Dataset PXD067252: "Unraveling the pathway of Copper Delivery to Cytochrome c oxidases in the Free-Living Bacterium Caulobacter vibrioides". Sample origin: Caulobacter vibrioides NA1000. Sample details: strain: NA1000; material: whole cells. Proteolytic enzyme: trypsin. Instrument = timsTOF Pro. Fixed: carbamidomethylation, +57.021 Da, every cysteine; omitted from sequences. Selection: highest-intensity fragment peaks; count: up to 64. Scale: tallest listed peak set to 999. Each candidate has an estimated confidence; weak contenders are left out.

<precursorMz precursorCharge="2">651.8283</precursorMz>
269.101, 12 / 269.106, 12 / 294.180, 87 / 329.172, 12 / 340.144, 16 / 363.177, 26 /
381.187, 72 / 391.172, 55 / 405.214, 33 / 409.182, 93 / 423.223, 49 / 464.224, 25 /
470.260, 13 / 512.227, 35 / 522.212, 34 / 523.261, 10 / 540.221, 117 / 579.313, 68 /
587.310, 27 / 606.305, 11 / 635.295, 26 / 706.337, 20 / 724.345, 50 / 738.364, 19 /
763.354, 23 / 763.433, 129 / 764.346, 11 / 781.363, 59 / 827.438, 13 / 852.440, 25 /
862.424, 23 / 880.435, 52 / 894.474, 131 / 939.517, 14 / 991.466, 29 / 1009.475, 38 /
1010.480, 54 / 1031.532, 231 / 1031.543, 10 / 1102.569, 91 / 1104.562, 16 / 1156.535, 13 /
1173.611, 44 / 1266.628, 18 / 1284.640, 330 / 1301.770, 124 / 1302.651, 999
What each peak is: 1302.651 is precursor, 1031.532 is y9, 894.474 is y8, 763.433 is y7, 540.221 is b5, 409.182 is b4, 1102.569 is y10, 294.180 is y2, 381.187 is a4, 579.313 is y5, 781.363 is b8, 391.172 is b4-H2O, 880.435 is b9, 724.345 is b7, 423.223 is y3, 1173.611 is y11, 1009.475 is b10, 512.227 is a5, 522.212 is b5-H2O, 405.214 is y3-H2O, 991.466 is b10-H2O, 587.310 is y11^2, 635.295 is b6-H2O, 852.440 is a9, 862.424 is b9-H2O, 763.354 is b8-H2O, 706.337 is b7-H2O, 340.144 is AHM internal, 1156.535 is b11, 269.106 is HM internal
Candidate peptides:
1. EAAHMLAGVEFK (almost certain)
Molecular formula: C58H91N15O17S
Monoisotopic mass: 1301.6438 Da
Explained intensity: 79%
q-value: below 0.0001
Neutral mass: 1301.642 Da